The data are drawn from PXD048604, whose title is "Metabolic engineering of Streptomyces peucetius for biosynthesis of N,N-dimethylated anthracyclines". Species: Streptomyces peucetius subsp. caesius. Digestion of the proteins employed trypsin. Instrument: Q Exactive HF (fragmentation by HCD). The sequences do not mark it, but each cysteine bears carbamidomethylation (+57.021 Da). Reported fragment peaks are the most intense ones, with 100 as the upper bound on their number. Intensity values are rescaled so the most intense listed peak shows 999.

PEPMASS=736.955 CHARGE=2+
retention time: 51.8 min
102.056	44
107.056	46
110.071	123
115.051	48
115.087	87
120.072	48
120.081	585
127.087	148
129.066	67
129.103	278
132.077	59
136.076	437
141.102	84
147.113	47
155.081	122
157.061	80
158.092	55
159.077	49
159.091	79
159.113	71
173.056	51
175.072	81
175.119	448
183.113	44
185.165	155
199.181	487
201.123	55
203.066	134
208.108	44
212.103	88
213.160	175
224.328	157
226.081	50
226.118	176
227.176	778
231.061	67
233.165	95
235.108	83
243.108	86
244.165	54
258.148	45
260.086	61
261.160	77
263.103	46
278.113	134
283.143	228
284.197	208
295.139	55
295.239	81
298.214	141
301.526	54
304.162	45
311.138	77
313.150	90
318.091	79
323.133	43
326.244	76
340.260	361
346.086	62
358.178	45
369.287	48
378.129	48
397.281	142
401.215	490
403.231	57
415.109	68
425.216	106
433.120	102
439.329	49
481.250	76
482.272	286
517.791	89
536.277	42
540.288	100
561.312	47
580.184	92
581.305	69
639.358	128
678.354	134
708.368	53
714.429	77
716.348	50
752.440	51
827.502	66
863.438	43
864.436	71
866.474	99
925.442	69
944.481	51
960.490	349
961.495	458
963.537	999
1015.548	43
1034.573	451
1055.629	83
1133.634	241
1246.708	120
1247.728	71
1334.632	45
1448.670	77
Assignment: LLLVAPNIVHVER
Confidence: almost certain
Monoisotopic mass: 1471.8875 Da | Share of listed intensity explained: 39%
Peak assignments: E immonium (102.056) | H immonium (110.071) | y1-NH3 (158.092) | y1 (175.119) | a2 (199.181) | b2 (227.176) | int. LVA (284.197) | y2 (304.162) | int. LLV (326.244) | b3 (340.260) | int. LLVA (397.281) | y3 (403.231) | b4 (439.329) | y8++ (482.272) | y9++ (517.791) | y4 (540.288) | int. PNIVH (561.312) | y5 (639.358) | y6 (752.440) | y7 (866.474) | y8 (963.537) | y9 (1034.573) | y10 (1133.634)
Looks chimeric with: SDDDFIFYNQPQGPGVSYR (3+), giving b2 (203.066) | b3 (318.091) | y3 (425.216) | b4 (433.120) | b5 (580.184) | y5 (581.305) | y6 (678.354) | y8 (863.438) | y9 (960.490)